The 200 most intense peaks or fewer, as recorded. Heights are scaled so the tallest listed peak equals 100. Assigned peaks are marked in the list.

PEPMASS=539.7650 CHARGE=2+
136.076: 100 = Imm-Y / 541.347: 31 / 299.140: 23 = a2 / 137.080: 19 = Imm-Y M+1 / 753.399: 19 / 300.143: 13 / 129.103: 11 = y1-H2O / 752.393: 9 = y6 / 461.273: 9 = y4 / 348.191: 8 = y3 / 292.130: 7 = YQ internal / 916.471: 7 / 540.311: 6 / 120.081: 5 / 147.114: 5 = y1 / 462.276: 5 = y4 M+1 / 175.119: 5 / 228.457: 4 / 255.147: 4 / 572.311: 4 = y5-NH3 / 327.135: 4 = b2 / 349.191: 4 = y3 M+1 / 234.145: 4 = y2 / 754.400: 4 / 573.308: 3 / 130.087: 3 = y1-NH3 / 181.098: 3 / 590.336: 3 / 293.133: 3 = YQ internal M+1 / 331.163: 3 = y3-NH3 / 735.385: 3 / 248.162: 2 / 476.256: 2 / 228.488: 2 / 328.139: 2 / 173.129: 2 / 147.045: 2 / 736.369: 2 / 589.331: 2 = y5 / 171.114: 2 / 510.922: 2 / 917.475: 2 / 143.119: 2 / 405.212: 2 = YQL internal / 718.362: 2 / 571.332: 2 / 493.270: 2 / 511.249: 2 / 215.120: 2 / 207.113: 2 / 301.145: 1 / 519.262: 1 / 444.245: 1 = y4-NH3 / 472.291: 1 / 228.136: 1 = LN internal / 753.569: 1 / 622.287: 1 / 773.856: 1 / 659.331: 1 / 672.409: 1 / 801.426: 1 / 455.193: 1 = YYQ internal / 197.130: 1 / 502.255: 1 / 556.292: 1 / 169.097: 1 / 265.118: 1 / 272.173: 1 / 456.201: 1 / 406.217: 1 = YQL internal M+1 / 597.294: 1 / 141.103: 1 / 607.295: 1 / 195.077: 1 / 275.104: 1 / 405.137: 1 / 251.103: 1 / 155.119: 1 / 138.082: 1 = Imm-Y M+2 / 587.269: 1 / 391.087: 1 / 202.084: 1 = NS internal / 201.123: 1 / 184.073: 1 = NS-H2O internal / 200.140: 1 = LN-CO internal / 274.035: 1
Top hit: YYYQLNSK (0.99)
Modified residues: none
Molecular formula: C51H71N11O15
Backbone bonds with an ion: 6 of 7
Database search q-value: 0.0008
Protein: E3 SUMO-protein ligase CBX4 (CBX4, O00257)
Protein positions: 150-157
Taxon: Homo sapiens
Observed mass: 1077.515 Da

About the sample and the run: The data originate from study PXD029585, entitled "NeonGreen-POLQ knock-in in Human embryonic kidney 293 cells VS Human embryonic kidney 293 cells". Sample: Homo sapiens. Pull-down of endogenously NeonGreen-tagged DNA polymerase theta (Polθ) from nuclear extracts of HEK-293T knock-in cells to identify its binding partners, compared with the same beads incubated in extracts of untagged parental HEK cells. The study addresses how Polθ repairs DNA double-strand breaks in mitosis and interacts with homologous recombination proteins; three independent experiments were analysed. Recorded for this sample: strain: HEK-293T; material: nuclear extract; extract: mNeonGreen-Trap immunoprecipitation. Peptides were generated by digestion with trypsin. The instrument was Orbitrap Exploris 480, and the fragmentation method was HCD.